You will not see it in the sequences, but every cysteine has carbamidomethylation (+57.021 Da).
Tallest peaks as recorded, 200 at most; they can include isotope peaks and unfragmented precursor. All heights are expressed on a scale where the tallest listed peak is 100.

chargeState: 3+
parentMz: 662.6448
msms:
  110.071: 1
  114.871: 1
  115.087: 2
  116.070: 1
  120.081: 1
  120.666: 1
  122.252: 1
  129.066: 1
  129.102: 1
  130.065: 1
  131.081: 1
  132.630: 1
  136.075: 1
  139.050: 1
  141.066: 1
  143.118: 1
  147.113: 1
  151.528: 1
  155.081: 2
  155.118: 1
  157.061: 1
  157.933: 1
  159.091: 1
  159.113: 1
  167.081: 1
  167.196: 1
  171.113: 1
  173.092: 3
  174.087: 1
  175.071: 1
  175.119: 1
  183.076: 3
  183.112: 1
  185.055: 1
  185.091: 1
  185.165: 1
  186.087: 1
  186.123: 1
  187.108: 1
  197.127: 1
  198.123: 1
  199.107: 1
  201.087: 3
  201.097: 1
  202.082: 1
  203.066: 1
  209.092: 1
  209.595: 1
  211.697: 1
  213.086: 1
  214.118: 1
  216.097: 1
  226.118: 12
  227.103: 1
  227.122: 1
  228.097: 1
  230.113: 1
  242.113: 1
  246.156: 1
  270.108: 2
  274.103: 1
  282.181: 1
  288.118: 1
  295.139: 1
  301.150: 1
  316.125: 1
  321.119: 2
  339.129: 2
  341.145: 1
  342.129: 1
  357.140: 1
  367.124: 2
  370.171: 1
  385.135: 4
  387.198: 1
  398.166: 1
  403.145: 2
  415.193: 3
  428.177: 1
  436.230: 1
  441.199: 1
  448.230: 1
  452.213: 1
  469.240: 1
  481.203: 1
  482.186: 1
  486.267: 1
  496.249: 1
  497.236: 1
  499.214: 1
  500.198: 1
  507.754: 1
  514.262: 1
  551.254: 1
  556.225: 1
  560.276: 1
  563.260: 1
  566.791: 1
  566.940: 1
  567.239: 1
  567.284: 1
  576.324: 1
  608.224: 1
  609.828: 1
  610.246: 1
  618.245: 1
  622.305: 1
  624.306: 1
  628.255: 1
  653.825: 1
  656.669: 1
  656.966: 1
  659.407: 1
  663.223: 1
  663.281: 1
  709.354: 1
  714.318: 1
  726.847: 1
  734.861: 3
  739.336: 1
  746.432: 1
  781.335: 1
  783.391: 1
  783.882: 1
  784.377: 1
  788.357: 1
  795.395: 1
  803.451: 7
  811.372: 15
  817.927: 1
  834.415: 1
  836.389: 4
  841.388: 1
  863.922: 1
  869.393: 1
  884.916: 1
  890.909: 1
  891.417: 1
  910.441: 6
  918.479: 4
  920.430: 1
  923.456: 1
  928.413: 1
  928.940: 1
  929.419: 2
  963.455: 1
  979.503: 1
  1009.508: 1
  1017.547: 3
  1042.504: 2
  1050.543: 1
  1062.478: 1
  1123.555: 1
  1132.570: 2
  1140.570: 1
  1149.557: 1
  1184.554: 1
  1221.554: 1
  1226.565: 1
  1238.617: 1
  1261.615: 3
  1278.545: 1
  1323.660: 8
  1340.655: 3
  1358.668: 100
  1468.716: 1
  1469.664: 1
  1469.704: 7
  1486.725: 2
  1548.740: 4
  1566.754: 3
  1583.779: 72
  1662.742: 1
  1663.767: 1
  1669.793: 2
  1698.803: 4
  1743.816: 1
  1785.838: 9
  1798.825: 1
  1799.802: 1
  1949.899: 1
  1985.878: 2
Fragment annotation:
143.118,internal-GL-CO
159.091,immonium W
171.113,internal-GL
173.092,a2
175.071,internal-SD-CO
175.119,y1
183.076,b2-H2O
185.055,internal-SD-H2O
185.091,internal-DP-CO
198.123,internal-PQ-CO
199.107,internal-PE-CO
201.087,b2
203.066,internal-SD
209.092,internal-PE-H2O
213.086,internal-DP
226.118,internal-PQ
227.103,internal-PE
227.122,internal-PQ 13C
270.108,b3-H2O
274.103,internal-ASD
288.118,b3
341.145,internal-DPQ
342.129,internal-PED
385.135,b4-H2O
403.145,b4
428.177,internal-SDPQ
441.199,internal-PEDV
448.230,y3
452.213,internal-PQPE
482.186,b5-H2O
500.198,b5
556.225,internal-PEDVD
566.791,y10²⁺
566.940,y15³⁺
567.239,internal-PQPED
576.324,y4
610.246,b6-H2O
622.305,y11-H2O²⁺
628.255,b6
656.966,precursor-NH3³⁺
734.861,y13-H2O²⁺
746.432,y6
783.391,y14-H2O²⁺
783.882,y14-NH3²⁺
784.377,y14-NH3²⁺ 13C
803.451,y7
841.388,y15-NH3²⁺
884.916,y16-NH3²⁺
918.479,y8
920.430,y17-NH3²⁺
928.940,y17²⁺
1017.547,y9
1132.570,y10
1261.615,y11
1340.655,y12-H2O
1358.668,y12
1468.716,y13-H2O
1469.704,y13-NH3
1486.725,y13
1566.754,y14-NH3
1583.779,y14
1698.803,y15
1785.838,y16
Possible peptides:
1. EASDPQPEDVDGGLKSWR, probability 0.99
Calculated mass: 1984.9126 Da
Intensity explained: 74%
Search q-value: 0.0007
Observed mass: 1984.913 Da
Residues the ladder does not order: G13-L14, S16-W17

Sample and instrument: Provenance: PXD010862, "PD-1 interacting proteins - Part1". Source species: Mus musculus. The sample: material: CD4+ effector T cells; extract: Strep-Tactin affinity purification of PD-1 complexes. Enzyme: trypsin. Measurements were performed with Orbitrap Fusion Lumos as the instrument. Note that fragments of known charge are reported as if singly charged.